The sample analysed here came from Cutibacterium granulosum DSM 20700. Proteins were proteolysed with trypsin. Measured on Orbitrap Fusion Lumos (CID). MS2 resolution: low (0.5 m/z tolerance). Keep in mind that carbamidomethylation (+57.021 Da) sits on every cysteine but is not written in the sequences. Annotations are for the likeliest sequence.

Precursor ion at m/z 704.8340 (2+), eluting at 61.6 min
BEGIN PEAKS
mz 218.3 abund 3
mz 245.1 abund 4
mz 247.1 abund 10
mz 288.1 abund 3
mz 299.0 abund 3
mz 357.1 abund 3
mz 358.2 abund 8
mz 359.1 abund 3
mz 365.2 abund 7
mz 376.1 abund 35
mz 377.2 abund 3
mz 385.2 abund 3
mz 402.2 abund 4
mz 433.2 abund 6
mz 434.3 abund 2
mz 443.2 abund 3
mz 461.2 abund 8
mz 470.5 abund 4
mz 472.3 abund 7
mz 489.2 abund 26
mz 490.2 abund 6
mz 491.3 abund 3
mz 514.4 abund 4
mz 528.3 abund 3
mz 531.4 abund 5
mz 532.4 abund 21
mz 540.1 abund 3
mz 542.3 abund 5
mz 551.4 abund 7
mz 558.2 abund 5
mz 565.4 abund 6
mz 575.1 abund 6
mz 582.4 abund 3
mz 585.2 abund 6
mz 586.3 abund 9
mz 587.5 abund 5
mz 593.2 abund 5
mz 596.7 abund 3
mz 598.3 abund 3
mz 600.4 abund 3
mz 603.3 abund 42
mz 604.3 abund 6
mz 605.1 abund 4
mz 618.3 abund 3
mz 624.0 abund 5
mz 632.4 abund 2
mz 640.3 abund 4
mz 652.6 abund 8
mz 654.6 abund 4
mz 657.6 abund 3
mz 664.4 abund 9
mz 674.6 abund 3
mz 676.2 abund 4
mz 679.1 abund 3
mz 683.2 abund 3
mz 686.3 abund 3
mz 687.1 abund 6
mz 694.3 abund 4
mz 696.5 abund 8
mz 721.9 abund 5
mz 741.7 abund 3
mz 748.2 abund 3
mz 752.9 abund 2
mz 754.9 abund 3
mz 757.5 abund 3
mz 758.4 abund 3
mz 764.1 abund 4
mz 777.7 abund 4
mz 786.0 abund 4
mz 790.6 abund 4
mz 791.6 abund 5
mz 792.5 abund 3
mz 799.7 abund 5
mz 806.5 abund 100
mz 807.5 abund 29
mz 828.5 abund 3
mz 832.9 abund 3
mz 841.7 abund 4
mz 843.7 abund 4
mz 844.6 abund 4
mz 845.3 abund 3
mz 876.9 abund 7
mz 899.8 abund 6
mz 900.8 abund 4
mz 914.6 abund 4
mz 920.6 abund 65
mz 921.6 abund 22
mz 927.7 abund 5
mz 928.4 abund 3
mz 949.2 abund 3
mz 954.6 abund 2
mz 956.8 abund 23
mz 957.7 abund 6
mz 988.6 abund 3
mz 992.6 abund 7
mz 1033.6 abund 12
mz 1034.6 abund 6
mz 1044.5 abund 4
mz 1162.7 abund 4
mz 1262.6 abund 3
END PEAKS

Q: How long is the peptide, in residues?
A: The peptide is 12 residues long.

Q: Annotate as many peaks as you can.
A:
| m/z | ion |
|---|---|
| 218.3 | y2 +AK |
| 365.2 | y3 +F |
| 551.4 | y4 +W |
| 806.5 | y7 +PGT |
| 920.6 | y8 +N |
| 1033.6 | y9 +I |
| 1162.7 | y10 +E |
| 247.1 | b2 +MD |
| 376.1 | b3 +E |
| 489.2 | b4 +I |
| 603.3 | b5 +N |
| 1044.5 | b9 |
| 1262.6 | b11 +FA |
| 358.2 | b3-H2O |
| 586.3 | b5-NH3 |
| 461.2 | a4 |
| 377.2 | b3 13C |
| 490.2 | b4 13C |
| 604.3 | b5 13C |
| 807.5 | y7 13C |
| 921.6 | y8 13C |
| 1034.6 | y9 13C |

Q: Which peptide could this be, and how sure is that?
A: MDEINPGTWFAK
Probability: 0.99

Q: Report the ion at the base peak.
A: The m/z 806.5 peak is y7, meaning the last 7 residues (PGTWFAK), charge 1+.

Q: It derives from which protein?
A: Pyrophosphate--fructose 6-phosphate 1-phosphotransferase (pfp, U1FG64), residues 296 to 307.

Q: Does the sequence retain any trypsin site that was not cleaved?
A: Missed cleavages: none.

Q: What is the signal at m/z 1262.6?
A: The peak at m/z 1262.6 is the ion b11, which here means the first 11 residues (MDEINPGTWFA), charge 1+.